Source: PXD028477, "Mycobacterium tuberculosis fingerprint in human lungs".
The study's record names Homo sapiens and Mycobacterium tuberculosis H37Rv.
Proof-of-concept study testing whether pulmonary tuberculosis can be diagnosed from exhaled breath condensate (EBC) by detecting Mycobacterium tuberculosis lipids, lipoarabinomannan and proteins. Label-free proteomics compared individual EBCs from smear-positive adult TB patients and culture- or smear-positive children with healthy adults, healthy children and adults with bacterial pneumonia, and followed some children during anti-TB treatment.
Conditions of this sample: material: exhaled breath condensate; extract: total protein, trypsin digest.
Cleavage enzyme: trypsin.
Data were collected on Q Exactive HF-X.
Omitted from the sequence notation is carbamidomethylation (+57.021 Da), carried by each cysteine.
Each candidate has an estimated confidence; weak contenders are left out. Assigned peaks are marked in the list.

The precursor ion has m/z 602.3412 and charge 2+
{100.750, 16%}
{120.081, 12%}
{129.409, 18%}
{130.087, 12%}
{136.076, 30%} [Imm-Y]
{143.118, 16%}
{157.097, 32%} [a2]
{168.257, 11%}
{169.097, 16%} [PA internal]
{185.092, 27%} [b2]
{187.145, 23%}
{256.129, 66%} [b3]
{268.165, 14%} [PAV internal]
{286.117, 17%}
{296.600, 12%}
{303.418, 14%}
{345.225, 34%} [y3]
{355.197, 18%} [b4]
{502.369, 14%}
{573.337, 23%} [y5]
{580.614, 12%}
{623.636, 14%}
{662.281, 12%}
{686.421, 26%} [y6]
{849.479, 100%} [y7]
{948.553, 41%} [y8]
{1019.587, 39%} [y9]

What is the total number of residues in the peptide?
Length: 11 residues.

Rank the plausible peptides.
  SPAVYLLDGLR - very strong

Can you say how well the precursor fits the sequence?
Compared with the calculated m/z (602.3402), the error amounts to +1.6 ppm.

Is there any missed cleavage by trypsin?
Missed cleavages: none.

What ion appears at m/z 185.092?
mz=185.092; ion=b2; description=the first 2 residues (SP), charge 1+

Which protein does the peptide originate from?
Diacylglycerol acyltransferase/mycolyltransferase Ag85B (fbpB, P9WQP1, Mycobacterium tuberculosis), residues 73 to 83.